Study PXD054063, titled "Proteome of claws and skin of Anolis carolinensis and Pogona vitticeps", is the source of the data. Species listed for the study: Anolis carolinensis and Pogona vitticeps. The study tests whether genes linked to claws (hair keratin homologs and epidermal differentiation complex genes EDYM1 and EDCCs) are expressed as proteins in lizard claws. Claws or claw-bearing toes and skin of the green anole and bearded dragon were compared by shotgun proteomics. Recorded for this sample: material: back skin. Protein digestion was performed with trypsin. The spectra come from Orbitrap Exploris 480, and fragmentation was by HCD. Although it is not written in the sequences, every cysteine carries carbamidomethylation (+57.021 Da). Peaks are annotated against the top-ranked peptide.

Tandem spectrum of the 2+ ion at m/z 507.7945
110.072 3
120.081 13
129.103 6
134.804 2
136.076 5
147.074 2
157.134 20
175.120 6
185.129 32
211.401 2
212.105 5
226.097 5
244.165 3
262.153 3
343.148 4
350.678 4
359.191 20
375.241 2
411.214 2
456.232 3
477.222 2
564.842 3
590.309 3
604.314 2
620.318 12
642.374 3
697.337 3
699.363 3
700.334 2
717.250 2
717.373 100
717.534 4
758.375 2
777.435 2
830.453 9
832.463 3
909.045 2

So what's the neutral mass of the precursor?
Taking the proton mass 1.00728 off the m/z and then multiplying by 2 gives 1013.574 Da.

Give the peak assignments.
{"175.120": "y1", "262.153": "y2", "375.241": "y3", "620.318": "y5", "717.373": "y6", "359.191": "y6++", "830.453": "y7", "185.129": "b2", "699.363": "y6-H2O", "350.678": "y6-NH3++", "157.134": "a2", "212.105": "internal-PN", "343.148": "internal-PNM", "456.232": "internal-IPNM"}

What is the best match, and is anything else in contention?
  ALIPNMISR (99%)

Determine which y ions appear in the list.
y1, y2, y3, y5, y6 and y7.